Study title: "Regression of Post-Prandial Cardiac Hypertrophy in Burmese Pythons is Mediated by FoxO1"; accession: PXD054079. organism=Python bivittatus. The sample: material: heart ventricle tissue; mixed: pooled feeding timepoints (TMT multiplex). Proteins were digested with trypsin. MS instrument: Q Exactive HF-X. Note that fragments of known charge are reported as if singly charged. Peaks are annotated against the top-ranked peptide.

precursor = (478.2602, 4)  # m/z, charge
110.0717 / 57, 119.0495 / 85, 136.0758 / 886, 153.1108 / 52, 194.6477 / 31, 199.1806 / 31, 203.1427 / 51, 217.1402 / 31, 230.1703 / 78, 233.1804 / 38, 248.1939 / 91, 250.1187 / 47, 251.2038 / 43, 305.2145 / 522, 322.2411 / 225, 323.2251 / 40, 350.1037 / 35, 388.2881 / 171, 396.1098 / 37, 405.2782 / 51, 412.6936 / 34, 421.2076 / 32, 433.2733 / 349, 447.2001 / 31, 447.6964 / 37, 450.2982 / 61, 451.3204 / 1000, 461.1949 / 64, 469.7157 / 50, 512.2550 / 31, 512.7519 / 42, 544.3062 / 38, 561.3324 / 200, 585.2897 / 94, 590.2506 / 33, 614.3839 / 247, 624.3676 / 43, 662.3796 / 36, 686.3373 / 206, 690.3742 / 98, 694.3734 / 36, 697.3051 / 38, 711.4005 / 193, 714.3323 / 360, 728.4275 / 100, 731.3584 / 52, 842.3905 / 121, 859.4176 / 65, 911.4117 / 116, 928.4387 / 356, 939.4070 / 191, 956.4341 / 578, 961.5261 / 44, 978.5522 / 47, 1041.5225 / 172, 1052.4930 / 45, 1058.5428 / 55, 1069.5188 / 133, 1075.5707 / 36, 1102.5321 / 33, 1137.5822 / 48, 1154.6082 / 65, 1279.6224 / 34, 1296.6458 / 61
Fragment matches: y1 +K(tmtpro) at 451.3204, y2 +Y at 614.3839, y3 +N at 728.4275, b1 +(tmtpro)-Q at 433.2733, b2 +Q at 561.3324, b3 +E(al) at 714.3323, b4 +Q at 842.3905, b5 +N at 956.4341, b6 +I at 1069.5188, b8 +IN at 1296.6458, y3-NH3 at 711.4005, b2-NH3 at 544.3062, b3-NH3 at 697.3051, b5-NH3 at 939.4070, b6-NH3 at 1052.4930, b8-NH3 at 1279.6224, a1 at 405.2782, a3 at 686.3373, a5 at 928.4387, a6 at 1041.5225, internal E(al)QN at 396.1098, immonium Y at 136.0758, whole tag at 305.2145
Call: (tmtpro)-QQEQNIINYK(tmtpro) with an aluminium ion in place of three protons (+23.958 Da) (unlocalised)
Estimated confidence: 0.90
Protein: Alpha-actinin-2 (LOC103049266, A0A9F2WJN7) | Protein positions: 608-617 | Precursor neutral mass: 1909.012 Da